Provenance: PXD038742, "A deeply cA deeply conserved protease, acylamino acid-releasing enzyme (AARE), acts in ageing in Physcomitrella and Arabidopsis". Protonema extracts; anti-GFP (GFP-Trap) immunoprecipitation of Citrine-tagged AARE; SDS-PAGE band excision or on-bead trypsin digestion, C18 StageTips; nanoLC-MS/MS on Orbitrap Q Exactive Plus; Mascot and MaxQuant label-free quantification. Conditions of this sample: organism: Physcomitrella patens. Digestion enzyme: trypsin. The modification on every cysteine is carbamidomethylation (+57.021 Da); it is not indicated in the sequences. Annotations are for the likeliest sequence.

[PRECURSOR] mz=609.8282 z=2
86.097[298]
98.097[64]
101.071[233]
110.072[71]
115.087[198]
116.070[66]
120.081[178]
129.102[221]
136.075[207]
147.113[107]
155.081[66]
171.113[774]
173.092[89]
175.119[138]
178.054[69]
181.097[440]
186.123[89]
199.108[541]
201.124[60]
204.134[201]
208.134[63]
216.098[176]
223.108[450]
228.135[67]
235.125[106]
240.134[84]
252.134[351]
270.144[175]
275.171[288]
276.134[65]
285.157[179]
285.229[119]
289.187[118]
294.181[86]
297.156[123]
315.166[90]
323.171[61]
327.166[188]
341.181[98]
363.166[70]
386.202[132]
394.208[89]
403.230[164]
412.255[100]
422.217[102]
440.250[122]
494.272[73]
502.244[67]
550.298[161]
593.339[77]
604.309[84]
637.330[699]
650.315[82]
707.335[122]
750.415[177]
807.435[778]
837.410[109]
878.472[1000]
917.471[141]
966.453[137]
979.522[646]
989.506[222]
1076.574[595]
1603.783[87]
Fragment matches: 147.113 -> y1, 204.134 -> y2, 275.171 -> y3, 403.230 -> y4, 550.298 -> y5, 637.330 -> y6, 750.415 -> y7, 807.435 -> y8, 878.472 -> y9, 979.522 -> y10, 1076.574 -> y11, 240.134 -> b3, 341.181 -> b4, 129.102 -> y1-H2O, 186.123 -> y2-H2O, 386.202 -> y4-NH3, 323.171 -> b4-H2O, 394.208 -> b5-H2O, 115.087 -> a2, 155.081 -> int TA-H2O, 171.113 -> int GI, 173.092 -> int TA, 181.097 -> int PT-H2O, 199.108 -> int PT, 201.124 -> int IS, 252.134 -> int APT-H2O, 270.144 -> int APT, 276.134 -> int FQ, 327.166 -> int PTAG, 363.166 -> int SFQ, 440.250 -> int PTAGI, 86.097 -> L/I immonium, 101.071 -> Q immonium, 120.081 -> F immonium
Best match: AAPTAGISFQAGK
ID confidence: firm
PTMs: none
Elemental formula: C54H87N15O17
Theoretical neutral mass: 1217.6404 Da
Mass error: +1.2 ppm
Bonds covered: 11 of 12
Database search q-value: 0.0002
Observed mass: 1217.642 Da